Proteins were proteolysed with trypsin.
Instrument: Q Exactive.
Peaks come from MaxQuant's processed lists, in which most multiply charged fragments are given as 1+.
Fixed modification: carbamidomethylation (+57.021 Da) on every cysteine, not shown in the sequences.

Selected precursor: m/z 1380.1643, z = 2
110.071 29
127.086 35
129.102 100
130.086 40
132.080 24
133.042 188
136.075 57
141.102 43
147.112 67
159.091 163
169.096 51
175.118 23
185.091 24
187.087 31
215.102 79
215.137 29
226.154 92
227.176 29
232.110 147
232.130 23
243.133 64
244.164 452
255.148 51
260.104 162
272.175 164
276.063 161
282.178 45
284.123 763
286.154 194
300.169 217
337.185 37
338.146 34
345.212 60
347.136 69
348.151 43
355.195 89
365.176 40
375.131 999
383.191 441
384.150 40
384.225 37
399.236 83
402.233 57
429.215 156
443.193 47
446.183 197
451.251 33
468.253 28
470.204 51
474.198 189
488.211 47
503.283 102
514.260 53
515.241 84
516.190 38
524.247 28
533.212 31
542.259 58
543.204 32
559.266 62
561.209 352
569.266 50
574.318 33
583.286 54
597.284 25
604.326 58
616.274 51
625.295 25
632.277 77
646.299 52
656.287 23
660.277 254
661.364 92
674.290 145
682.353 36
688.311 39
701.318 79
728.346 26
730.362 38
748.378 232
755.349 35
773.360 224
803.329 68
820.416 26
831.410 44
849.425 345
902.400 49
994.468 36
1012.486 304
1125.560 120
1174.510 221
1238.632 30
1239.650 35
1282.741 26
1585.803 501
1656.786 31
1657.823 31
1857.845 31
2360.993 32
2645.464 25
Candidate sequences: {"VDCVWLESNAPSYLLYTSGTTGTPK": 0.99}
PTMs: only the fixed ones
Explained intensity: 68%
Bond coverage: 17 of 24
Precursor neutral mass: 2758.314 Da
Peaks accounted for:
  147.112 y1
  244.164 y2
  345.212 y3
  402.233 y4
  503.283 y5
  604.326 y6
  748.378 y8
  849.425 y9
  1012.486 y10
  1125.560 y11
  1585.803 y15
  215.102 b2
  375.131 b3
  474.198 b4
  660.277 b5
  773.360 b6
  902.400 b7
  1174.510 b10
  129.102 y1-18
  130.086 y1-17
  226.154 y2-18
  384.225 y4-18
  730.362 y8-18
  831.410 y9-18
  994.468 y10-18
  820.416 y16-17^2
  755.349 b6-18
  347.136 a3
  141.102 AP-28 internal
  169.096 AP internal
  185.091 PS internal
  215.137 LE-28 internal
  227.176 LL internal
  232.110 CV-28 internal
  243.133 LE internal
  260.104 CV internal
  272.175 WL-28 internal
  276.063 DC internal
  286.154 VW internal
  300.169 WL internal
  348.151 PSY internal
  399.236 VWL internal
  446.183 CVW internal
  559.266 CVWL internal
  561.209 DCVW internal
  574.318 PSYLL internal
  133.042 C(cam) immonium
  136.075 Y immonium
  159.091 W immonium